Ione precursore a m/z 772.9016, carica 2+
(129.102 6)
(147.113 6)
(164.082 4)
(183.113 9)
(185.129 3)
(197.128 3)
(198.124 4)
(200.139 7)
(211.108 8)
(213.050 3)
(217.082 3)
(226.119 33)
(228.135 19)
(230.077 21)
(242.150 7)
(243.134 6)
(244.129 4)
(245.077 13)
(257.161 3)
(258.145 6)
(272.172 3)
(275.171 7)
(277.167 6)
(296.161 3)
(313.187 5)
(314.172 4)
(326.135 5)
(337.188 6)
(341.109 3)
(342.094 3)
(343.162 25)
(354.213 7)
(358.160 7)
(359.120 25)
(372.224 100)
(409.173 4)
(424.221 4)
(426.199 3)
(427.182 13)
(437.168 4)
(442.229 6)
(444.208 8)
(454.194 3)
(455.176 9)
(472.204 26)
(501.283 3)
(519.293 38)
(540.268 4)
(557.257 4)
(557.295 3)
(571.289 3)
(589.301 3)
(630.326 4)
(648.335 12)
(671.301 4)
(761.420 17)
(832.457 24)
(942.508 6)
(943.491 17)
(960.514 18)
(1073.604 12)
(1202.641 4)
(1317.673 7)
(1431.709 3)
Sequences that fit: {"INDEIQALEFPQK": "99%"}
Modified residues: none
Elemental formula: C69H109N17O23
Matched intensity: 86%
Observed mass: 1543.789 Da
Residues the ladder does not order: none
Peak assignments: y1-H2O 129.102 | y1 147.113 | internal AL 185.129 | internal PQ-CO 198.124 | a2 200.139 | b2-NH3 211.108 | internal DE-CO 217.082 | internal PQ 226.119 | b2 228.135 | internal ND 230.077 | internal IQ 242.150 | internal EI 243.134 | internal DE 245.077 | y2-H2O 257.161 | y2-NH3 258.145 | y2 275.171 | internal ALE-H2O 296.161 | internal IQA 313.187 | internal ALE 314.172 | b3-NH3 326.135 | internal NDE-H2O 341.109 | b3 343.162 | y3-H2O 354.213 | internal DEI 358.160 | internal NDE 359.120 | y3 372.224 | internal EIQA 442.229 | a4 444.208 | b4-H2O 454.194 | b4-NH3 455.176 | b4 472.204 | y4-H2O 501.283 | y4 519.293 | y5-H2O 630.326 | y5 648.335 | y6 761.420 | y7 832.457 | y8-H2O 942.508 | y8-NH3 943.491 | y8 960.514 | y9 1073.604 | y10 1202.641 | y11 1317.673 | y12 1431.709

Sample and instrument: Digest: trypsin. The instrument in this experiment was Q Exactive.